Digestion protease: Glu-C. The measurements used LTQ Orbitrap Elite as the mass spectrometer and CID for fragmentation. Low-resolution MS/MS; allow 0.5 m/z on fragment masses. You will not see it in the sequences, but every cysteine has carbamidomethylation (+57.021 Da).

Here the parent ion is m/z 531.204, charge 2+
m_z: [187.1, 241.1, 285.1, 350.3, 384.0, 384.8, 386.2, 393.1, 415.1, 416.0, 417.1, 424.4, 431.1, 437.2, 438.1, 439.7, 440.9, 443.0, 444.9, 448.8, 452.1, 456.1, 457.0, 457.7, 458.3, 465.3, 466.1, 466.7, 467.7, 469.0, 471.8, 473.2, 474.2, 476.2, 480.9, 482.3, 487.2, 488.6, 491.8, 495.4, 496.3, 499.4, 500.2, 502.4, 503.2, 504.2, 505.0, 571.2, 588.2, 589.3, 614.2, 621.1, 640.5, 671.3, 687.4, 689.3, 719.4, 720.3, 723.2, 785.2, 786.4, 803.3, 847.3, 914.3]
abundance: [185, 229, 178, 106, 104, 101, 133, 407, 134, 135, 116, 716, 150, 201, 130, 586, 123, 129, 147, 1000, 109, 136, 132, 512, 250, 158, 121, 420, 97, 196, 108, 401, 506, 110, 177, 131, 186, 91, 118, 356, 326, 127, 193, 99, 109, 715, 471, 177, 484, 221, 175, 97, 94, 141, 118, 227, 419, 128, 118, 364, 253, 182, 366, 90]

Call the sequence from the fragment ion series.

The precursor sits at m/z 531.204 with charge 2+, so the neutral mass is 1060.393 Da.

y-ion ladder, read starting at the C-terminus, from H2O plus a proton (19.018):
y2 285.1: +266.1 = a gap that fits E + H (order open)
y3 386.2: +101.1 = T
y4 473.2: +87.0 = S
y5 588.2: +115.0 = D
y6 689.3: +101.1 = T
y7 803.3: +114.0 = N
From the final y ion to the full peptide (MH+): 258.1 = possibly E + E

b ladder as read from the N-terminus, with a proton (1.007) as the base:
b ion 474.2: +473.2 = a gap, not read here
b ion 914.3: +440.1 = a gap, not read here
What remains between the final b ion and the whole peptide (MH+, less water)? 129.1 = E

Between the cleavages of b 914.3 and y 285.1, by the precursor mass: 137.0 = H

Together the steps give [gap 258.1]NTDSTHE, with each open stretch written as its mass.

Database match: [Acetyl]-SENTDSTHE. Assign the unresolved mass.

258.1 = [Acetyl]-SE (calculated 258.085)
Its calculated mass is 1060.395 Da, and the precursor gives 1060.393.

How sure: secure, 99%
Peaks accounted for: 241.1 = b2-H2O, 285.1 = y2, 386.2 = y3, 456.1 = b4-H2O, 457.7 = b8^2 or y8-H2O^2, 466.7 = y8^2, 473.2 = y4, 474.2 = b4, 571.2 = b5-H2O, 588.2 = y5, 671.3 = y6-H2O, 689.3 = y6, 803.3 = y7, 914.3 = b8